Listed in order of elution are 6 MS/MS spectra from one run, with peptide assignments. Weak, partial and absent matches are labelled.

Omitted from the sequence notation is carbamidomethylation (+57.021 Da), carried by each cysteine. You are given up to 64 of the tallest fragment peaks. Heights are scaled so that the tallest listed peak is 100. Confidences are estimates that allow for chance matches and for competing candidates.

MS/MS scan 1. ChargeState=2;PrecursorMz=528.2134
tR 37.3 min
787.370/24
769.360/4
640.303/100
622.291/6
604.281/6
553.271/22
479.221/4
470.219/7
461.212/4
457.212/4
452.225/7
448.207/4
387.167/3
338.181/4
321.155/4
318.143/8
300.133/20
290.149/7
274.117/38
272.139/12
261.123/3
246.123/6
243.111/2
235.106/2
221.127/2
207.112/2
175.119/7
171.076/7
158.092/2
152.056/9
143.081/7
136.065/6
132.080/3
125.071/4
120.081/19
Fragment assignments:
mz,ion
175.119,y1
338.181,y2
452.225,y3
553.271,y4
640.303,y5
787.370,y6
158.092,y1-NH3
321.155,y2-NH3
622.291,y5-H2O
769.360,y6-H2O
171.076,b2-H3PO4
318.143,b3-H3PO4
479.221,prec-H3PO4++
207.112,internal-FS-CO
235.106,internal-FS
120.081,immonium F
ID: S[+79.9663]TFSTNYR - 70%; ST[+79.9663]FSTNYR - 30%
These differ only in where the modification sits.

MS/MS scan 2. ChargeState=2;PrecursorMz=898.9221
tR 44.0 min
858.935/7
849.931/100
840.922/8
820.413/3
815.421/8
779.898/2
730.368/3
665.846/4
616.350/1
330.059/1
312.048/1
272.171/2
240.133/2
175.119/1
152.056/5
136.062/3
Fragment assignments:
mz,ion
175.119,y1
272.171,y2
616.350,y5
665.846,y11++
730.368,y12++
779.898,y13++
815.421,y14++
240.133,b3-H3PO4
849.931,prec-H3PO4++
ID: S[+79.9663]AVEQLCLAESTRPR - 99%
Mods: phosphorylation on S1
Molecular formula: C70H122N23O28PS
Theoretical neutral mass: 1795.8288 Da
Precursor mass error: +0.5 ppm
Share of listed intensity explained: 81%
Backbone bonds with an ion: 7 of 14
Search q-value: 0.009

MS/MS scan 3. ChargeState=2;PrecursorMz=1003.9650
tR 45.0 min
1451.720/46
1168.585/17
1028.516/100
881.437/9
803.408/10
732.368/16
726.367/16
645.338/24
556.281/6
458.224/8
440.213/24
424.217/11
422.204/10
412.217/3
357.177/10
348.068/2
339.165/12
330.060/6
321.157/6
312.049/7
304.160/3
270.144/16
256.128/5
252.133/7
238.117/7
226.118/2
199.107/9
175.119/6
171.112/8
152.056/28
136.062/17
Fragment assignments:
mz,ion
175.119,y1
304.160,y2
645.338,y5
732.368,y6
803.408,y7
1028.516,y9
199.107,b2
270.144,b3
357.177,b4
458.224,b5
556.281,y10-H3PO4++
1168.585,y11-H3PO4
1451.720,y14-H3PO4
726.367,y14-H3PO4++
252.133,b3-H2O
339.165,b4-H2O
440.213,b5-H2O
881.437,b10-H3PO4
171.112,a2
226.118,internal-PQ
238.117,internal-PAS-H2O
256.128,internal-PAS
ID: TPASTPVSGT[+79.9663]PQASPMIER - 95%
Mods: phosphorylation on T10
Molecular formula: C81H136N23O32PS
Theoretical neutral mass: 2005.9180 Da
Precursor mass error: -1.3 ppm
Share of listed intensity explained: 80%
Backbone bonds with an ion: 10 of 18

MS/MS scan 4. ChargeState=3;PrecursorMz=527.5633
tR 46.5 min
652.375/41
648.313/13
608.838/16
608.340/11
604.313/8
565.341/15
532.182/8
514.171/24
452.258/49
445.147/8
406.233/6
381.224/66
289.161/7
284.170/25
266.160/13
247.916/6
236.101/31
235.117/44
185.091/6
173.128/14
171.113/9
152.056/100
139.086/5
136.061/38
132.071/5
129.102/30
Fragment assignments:
mz,ion
284.170,y2
381.224,y3
452.258,y4
565.341,y5
652.375,y6
185.091,b2
129.102,y1-H2O
266.160,y2-H2O
532.182,b5-H3PO4
ID: SPS[+79.9663]PT[+79.9663]LGESLAPHK - 50%; S[+79.9663]PS[+79.9663]PTLGESLAPHK - 40%; S[+79.9663]PSPT[+79.9663]LGESLAPHK - 10%
These differ only in where the modification sits.

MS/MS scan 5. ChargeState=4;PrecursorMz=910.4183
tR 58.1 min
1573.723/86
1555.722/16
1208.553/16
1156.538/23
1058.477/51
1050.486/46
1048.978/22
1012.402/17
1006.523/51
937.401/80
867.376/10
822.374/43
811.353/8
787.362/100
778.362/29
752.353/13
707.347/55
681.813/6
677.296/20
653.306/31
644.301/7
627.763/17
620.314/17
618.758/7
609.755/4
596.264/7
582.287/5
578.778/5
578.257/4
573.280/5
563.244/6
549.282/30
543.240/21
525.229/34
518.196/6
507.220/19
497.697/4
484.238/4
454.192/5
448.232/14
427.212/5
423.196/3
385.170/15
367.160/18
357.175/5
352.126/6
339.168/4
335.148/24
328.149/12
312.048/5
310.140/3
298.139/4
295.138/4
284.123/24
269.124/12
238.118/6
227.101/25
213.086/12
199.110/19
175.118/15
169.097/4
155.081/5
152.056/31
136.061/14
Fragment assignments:
mz,ion
175.118,y1
335.148,y2
448.232,y3
549.282,y4
620.314,y5
707.347,y6
822.374,y7
937.401,y8
1050.486,y9
1208.553,y11
653.306,y12++
681.813,y13++
1573.723,y16
787.362,y16++
1058.477,y22++
352.126,b3
1012.402,b11
596.264,y11-NH3++
644.301,y12-H2O++
1555.722,y16-H2O
778.362,y16-H2O++
518.196,b5-H2O
582.287,b7-H3PO4
1156.538,b13-H3PO4
155.081,internal-PG
169.097,internal-AP
227.101,internal-PE
269.124,internal-PGGG
284.123,internal-PEG
298.139,internal-APE
357.175,internal-TSAP
385.170,internal-PEGT
423.196,internal-PGGGPG
484.238,internal-PGTLD
543.240,internal-PEGTSA
ID: LAS[+79.9663]PSGSTSSGLEVVAPEGTSAPGGGPGTLDDSATICR - 85%
Mods: phosphorylation on S3
Molecular formula: C146H241N42O62PS
Theoretical neutral mass: 3637.6455 Da
Precursor mass error: -0.4 ppm
Share of listed intensity explained: 70%
Backbone bonds with an ion: 16 of 37
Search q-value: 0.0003

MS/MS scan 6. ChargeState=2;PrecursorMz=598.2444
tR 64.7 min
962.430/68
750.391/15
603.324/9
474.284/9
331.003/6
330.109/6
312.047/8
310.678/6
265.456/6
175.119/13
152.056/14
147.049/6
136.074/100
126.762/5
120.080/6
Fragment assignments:
mz,ion
175.119,y1
474.284,y3
603.324,y4
750.391,y5
120.080,immonium F
136.074,immonium Y
ID: YS[+79.9663]DFEWLR - 85%; Y[+79.9663]SDFEWLR - 15%
These differ only in where the modification sits.
Mods: phosphorylation on S2
Molecular formula: C53H71N12O18P
Theoretical neutral mass: 1194.4747 Da
Precursor mass error: -0.4 ppm
Share of listed intensity explained: 55%
Backbone bonds with an ion: 4 of 7

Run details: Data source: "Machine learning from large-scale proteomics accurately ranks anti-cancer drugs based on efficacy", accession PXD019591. The sample analysed here came from Homo sapiens. Recorded for this sample: material: cancer cell line. The digesting enzyme was trypsin. Instrument used: Q Exactive Plus.